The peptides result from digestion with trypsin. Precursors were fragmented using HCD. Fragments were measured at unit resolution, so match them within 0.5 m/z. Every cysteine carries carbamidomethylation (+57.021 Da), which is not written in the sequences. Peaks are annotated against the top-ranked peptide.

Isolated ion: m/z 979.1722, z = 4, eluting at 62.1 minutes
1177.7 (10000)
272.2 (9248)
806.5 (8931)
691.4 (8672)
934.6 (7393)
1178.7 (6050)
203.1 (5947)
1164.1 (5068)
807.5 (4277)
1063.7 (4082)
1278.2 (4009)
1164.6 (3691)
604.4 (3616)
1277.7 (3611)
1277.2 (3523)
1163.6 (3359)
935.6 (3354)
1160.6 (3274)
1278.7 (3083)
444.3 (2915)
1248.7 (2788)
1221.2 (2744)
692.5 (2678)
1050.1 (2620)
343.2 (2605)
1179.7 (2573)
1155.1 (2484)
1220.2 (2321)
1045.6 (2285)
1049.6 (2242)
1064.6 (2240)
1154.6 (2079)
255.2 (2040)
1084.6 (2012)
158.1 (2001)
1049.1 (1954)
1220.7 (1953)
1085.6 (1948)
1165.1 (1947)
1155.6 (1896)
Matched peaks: 1177.7 y10, 272.2 y2, 806.5 y7, 691.4 y6, 934.6 y8, 1178.7 y10 M+1, 203.1 a2, 807.5 y7 M+1, 1063.7 y9, 604.4 y5, 1277.2 b21^2, 1163.6 b19^2, 935.6 y8 M+1, 444.3 y4, 1248.7 y11, 692.5 y6 M+1, 343.2 y3, 1220.2 b20^2, 1045.6 y9-18 or a8, 1064.6 y9 M+1, 1154.6 b19-18^2, 255.2 y2-17, 1084.6 b17^2, 158.1 y1-17, 1049.1 b16^2 or y19-18^2
Putative peptide: MVQEQCCHNQLEELHCATGINLANEQDSCTAPR, confident, 99%
Molecular formula: C155H249N51O58S5; Calculated monoisotopic mass: 3912.6706 Da; Precursor error: -2.8 ppm; Matched intensity: 71%; Backbone bonds with an ion: 14 of 32; Order taken from the database: M1-A17, T18-G19, P32-R33